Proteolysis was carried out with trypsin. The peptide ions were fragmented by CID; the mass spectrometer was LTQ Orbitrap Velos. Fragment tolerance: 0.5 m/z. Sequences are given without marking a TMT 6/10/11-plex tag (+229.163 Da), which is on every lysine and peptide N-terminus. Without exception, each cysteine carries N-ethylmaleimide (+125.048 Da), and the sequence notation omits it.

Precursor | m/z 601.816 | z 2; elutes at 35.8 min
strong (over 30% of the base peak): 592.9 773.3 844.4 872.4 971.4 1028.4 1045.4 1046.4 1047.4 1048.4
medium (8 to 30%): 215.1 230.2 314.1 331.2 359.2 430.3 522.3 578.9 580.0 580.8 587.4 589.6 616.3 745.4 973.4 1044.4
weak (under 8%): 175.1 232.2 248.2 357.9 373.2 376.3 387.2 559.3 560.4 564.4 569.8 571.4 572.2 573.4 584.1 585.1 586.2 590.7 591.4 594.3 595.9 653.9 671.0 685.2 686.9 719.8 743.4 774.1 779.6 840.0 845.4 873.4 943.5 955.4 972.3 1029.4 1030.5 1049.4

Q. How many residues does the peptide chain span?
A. Length: 7 residues.

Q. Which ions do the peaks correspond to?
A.
y1: 175.1
y2: 232.2
y4: 430.3
y5: 616.3
y6: 844.4
b1: 359.2
b2: 587.4
b3: 773.3
b4: 872.4
b5: 971.4
b6: 1028.4
y2-NH3: 215.1
y3-NH3: 314.1
a2: 559.3
a3: 745.4
a1 or y3: 331.2
p-H2O 2+: 592.9
b3 iso1: 774.1
y6 iso1: 845.4
b4 iso1: 873.4
b5 iso1: 972.3
b6 iso1: 1029.4

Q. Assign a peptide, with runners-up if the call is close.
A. ECWVVGR
How sure: confident

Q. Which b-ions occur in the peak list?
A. b1, b2, b3, b4, b5 and b6.

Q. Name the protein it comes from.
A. Valine--tRNA ligase, mitochondrial (Vars2, Q3U2A8), residues 549 to 555.